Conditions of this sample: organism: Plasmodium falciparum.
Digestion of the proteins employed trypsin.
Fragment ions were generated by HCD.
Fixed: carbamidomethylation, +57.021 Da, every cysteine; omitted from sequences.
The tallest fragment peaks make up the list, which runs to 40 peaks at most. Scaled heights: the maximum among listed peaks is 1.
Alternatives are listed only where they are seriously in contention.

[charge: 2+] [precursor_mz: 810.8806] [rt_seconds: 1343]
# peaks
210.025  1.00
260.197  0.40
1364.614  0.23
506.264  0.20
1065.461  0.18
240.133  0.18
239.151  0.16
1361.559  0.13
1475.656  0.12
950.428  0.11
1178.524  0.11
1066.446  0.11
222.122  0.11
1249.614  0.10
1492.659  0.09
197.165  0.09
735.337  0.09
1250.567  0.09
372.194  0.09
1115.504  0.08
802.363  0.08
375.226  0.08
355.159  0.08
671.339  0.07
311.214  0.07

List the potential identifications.
KQDALDNTNDMDLK 0.99

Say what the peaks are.
- y2, 260.20
- y12, 1364.61
- y4, 506.26
- y9, 1065.46
- b2-NH3, 240.13
- b2-H2O, 239.15
- b12, 1361.56
- y13-NH3, 1475.66
- y8, 950.43
- y10, 1178.52
- y13, 1492.66
- y6, 735.34
- b3, 372.19
- b10, 1115.50
- p-NH3++, 802.36
- y3, 375.23
- b3-NH3, 355.16
- b6, 671.34

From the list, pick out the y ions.
y2, y3, y4, y6, y8, y9, y10, y12 and y13.

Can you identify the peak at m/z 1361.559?
The peak at m/z 1361.559 is the ion b12, which here means the first 12 residues (KQDALDNTNDMD), charge 1+.

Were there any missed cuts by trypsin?
Yes, 1; the enzyme did not cut after K1.

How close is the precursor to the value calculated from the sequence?
The error is +0.3 ppm relative to the theoretical m/z of 810.8803.